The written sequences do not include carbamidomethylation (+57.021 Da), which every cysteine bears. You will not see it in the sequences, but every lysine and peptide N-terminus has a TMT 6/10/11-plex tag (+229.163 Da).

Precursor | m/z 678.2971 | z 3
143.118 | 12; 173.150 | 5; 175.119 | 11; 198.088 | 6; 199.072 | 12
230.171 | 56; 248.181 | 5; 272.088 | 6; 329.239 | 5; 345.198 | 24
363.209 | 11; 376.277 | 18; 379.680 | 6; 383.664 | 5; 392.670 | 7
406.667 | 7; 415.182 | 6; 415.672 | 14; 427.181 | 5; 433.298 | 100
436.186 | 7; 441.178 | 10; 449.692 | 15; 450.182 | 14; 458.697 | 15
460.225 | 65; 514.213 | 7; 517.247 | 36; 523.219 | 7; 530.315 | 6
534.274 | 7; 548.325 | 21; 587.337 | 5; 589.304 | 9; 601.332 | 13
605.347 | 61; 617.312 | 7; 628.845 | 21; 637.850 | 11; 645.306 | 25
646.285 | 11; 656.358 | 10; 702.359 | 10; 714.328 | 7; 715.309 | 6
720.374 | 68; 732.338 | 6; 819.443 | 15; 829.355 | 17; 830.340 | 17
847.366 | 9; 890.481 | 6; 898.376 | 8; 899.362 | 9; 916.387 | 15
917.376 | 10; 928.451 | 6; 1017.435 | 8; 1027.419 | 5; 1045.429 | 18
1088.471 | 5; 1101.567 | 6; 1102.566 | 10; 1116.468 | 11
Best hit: DDGQSDS(+79.97)Q(+0.98)AVDGDGK (probable)
Calculated monoisotopic mass: 2031.8676 Da
Backbone bonds with an ion: 13 of 14
Taxon: Mus musculus
Measured neutral mass: 2031.869 Da
Annotation: y1 376.28, y2 433.30, y3 548.33, y4 605.35, y5 720.37, y6 819.44, y7 890.48, b1 345.20, b2 460.23, b3 517.25, b4 645.31, b5 732.34, b6 847.37, y3-18 530.32, y4-18 587.34, y5-18 702.36, b5-18 714.33, b5-17 715.31, b6-18 829.36, b6-17 830.34, b7-98 916.39, b8-98 1045.43, b9-98 1116.47, a4 617.31, int. Q(+0.98)AVD 415.18, tag ion 230.17, b7-98 iso1 917.38

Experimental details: The sample was obtained from Mus musculus. The sample: strain: C57BL/6J; material: pancreatic islets.